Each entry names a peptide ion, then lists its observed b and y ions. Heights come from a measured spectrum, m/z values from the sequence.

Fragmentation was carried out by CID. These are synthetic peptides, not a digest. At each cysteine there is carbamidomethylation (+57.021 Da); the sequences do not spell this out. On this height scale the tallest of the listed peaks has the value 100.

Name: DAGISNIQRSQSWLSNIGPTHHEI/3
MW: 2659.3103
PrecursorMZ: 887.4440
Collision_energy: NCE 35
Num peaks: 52
357.177 3 b4+
395.696 2 y7++
398.203 6 y3+
444.209 2 b5+
452.238 2 y8++
478.251 1 b9++
509.259 2 y9++
521.767 1 b10++
535.262 7 y4+
552.775 6 y10++
558.252 2 b6+
585.797 3 b11++
609.317 4 y11++
629.313 6 b12++
636.310 3 y5+
671.336 7 b7+
702.357 6 y12++
722.352 10 b13++
733.363 32 y6+
745.873 6 y13++
778.894 8 b14++
790.384 100 y7+
799.394 5 b8+
809.902 3 y14++
822.410 7 b15++
853.418 6 y15++
903.468 16 y8+
931.469 10 y16++
935.974 57 b17++
955.496 19 b9+
964.485 11 b18++
995.498 11 y17++
1017.511 16 y9+
1042.528 5 b10+
1052.040 10 y18++
1063.535 1 b20++
1104.543 42 y10+
1109.062 16 y19++
1132.064 7 b21++
1152.578 67 y20++
1170.586 14 b11+
1200.594 15 b22++
1209.120 2 y21++
1217.627 14 y11+
1237.630 7 y22++
1257.618 12 b12+
1403.707 3 y12+
1443.698 8 b13+
1490.739 3 y13+
1556.782 7 b14+
1643.814 2 b15+
1757.857 1 b16+

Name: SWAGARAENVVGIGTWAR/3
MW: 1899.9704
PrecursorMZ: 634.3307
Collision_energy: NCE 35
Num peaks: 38
246.156 5 y2+
274.119 6 b2+
315.161 1 b6++
345.156 2 b3+
352.198 3 y6++
380.709 4 y7++
415.201 1 b8++
430.243 9 y8++
432.235 12 y3+
472.223 6 b9++
473.214 3 b5+
479.777 2 y9++
521.757 71 b10++
533.283 20 y4+
536.799 3 y10++
571.291 100 b11++
590.305 64 y5+
599.802 26 b12++
601.320 4 y11++
629.315 5 b6+
656.344 66 b13++
684.855 22 b14++
703.389 14 y6+
714.889 3 y13++
735.378 20 b15++
750.408 2 y14++
760.410 78 y7+
778.918 7 y15++
814.437 31 y16++
828.418 14 b16++
829.395 8 b8+
859.478 23 y8+
863.937 8 b17++
907.476 1 y17++
943.438 2 b9+
1042.506 13 b10+
1141.575 3 b11+
1198.596 4 b12+

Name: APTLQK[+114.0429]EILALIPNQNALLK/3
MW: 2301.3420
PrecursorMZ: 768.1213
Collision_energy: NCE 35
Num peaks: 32
383.229 2 b4+
449.261 17 y8++
505.803 4 y9++
511.287 4 b5+
554.822 3 b9++
558.361 2 y5+
590.340 10 b10++
597.864 1 y11++
646.882 61 b11++
654.406 2 y12++
686.420 3 y6+
703.424 44 b12++
710.948 2 y13++
751.951 3 b13++
753.425 3 b6+
800.462 2 y7+
873.001 1 b15++
882.468 2 b7+
896.538 3 y15++
897.515 100 y8+
960.568 3 y16++
965.541 3 b17++
995.552 3 b8+
1010.599 8 y9+
1017.109 1 y17++
1022.083 4 b18++
1078.625 3 b19++
1108.636 3 b9+
1123.683 2 y10+
1179.673 2 b10+
1292.757 3 b11+
1405.841 4 b12+

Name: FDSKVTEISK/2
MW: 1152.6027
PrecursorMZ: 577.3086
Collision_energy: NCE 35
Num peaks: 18
234.145 11 y2+
263.103 8 b2+
347.229 13 y3+
350.135 3 b3+
402.745 3 y7++
446.261 100 y8++
460.740 2 b8++
476.271 4 y4+
478.230 3 b4+
504.256 16 b9++
676.388 43 y6+
678.346 5 b6+
804.483 7 y7+
807.388 6 b7+
891.515 13 y8+
920.472 8 b8+
1006.542 2 y9+
1007.504 5 b9+

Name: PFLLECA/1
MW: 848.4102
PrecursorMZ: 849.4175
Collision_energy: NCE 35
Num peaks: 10
245.128 12 b2+
250.086 7 y2+
358.213 52 b3+
379.128 5 y3+
471.297 49 b4+
492.212 16 y4+
600.339 100 b5+
605.296 22 y5+
752.365 4 y6+
760.370 87 b6+

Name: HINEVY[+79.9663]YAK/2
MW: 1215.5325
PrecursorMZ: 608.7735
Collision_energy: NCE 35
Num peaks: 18
218.150 2 y2+
251.150 27 b2+
362.159 2 y5++
365.193 2 b3+
381.213 4 y3+
418.671 2 b6++
494.236 6 b4+
500.202 1 b7++
540.244 3 y8++
593.304 9 b5+
624.243 10 y4+
723.311 10 y5+
836.334 15 b6+
852.354 2 y6+
966.397 100 y7+
999.397 10 b7+
1070.434 23 b8+
1079.481 22 y8+

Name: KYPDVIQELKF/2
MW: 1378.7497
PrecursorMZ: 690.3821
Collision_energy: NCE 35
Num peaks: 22
292.166 19 b2+
294.181 8 y2+
407.265 10 y3+
487.253 3 b8++
504.245 11 b4+
536.308 5 y4+
543.795 5 b9++
544.803 11 y9++
603.314 7 b5+
607.843 14 b10++
626.335 47 y10++
664.366 7 y5+
716.398 9 b6+
777.451 10 y6+
844.456 4 b7+
876.519 13 y7+
973.499 22 b8+
991.546 4 y8+
1086.583 52 b9+
1088.599 100 y9+
1214.678 1 b10+
1251.662 18 y10+

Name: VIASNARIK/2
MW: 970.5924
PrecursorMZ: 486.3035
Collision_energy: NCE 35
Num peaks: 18
147.113 2 y1+
213.160 24 b2+
244.171 2 y4++
260.197 2 y2+
284.197 6 b3+
301.193 2 y5++
344.709 5 y6++
356.709 2 b7++
371.229 8 b4+
380.227 64 y7++
416.298 4 y3+
436.769 32 y8++
601.378 12 y5+
688.410 28 y6+
712.410 3 b7+
759.447 100 y7+
825.494 9 b8+
872.531 2 y8+

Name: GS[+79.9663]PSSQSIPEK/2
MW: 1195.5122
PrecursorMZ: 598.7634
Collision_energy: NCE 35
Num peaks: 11
373.208 100 y3+
486.753 50 y9++
496.144 2 b5+
570.253 1 y10++
573.324 8 y5+
701.383 4 y6+
788.415 8 y7+
824.319 15 b8+
875.447 2 y8+
972.500 2 y9+
1050.414 2 b10+

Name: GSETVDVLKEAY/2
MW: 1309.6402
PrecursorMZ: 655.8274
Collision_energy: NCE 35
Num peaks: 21
253.118 8 y2+
375.151 3 b4+
382.161 5 y3+
465.251 1 b9++
474.219 12 b5+
510.256 45 y4+
529.772 23 b10++
565.290 100 b11++
583.801 4 y10++
589.246 6 b6+
623.340 32 y5+
627.317 1 y11++
688.315 15 b7+
722.408 10 y6+
801.399 31 b8+
837.435 43 y7+
929.494 11 b9+
936.504 5 y8+
1037.551 4 y9+
1058.536 25 b10+
1129.573 87 b11+

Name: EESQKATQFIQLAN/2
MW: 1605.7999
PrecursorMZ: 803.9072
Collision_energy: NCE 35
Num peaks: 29
259.092 1 b2+
317.182 7 y3+
387.685 1 b7++
445.241 34 y4+
451.714 2 b8++
474.183 4 b4+
525.249 3 b9++
558.325 16 y5+
567.319 3 y10++
581.791 4 b10++
602.278 8 b5+
631.349 3 y11++
645.820 26 b11++
673.315 21 b6+
674.865 11 y12++
702.362 76 b12++
705.393 25 y6+
737.880 100 b13++
739.386 10 y13++
774.363 17 b7+
833.452 11 y7+
902.421 34 b8+
934.499 8 y8+
1005.536 6 y9+
1049.490 18 b9+
1133.631 4 y10+
1162.574 65 b10+
1290.632 22 b11+
1403.717 6 b12+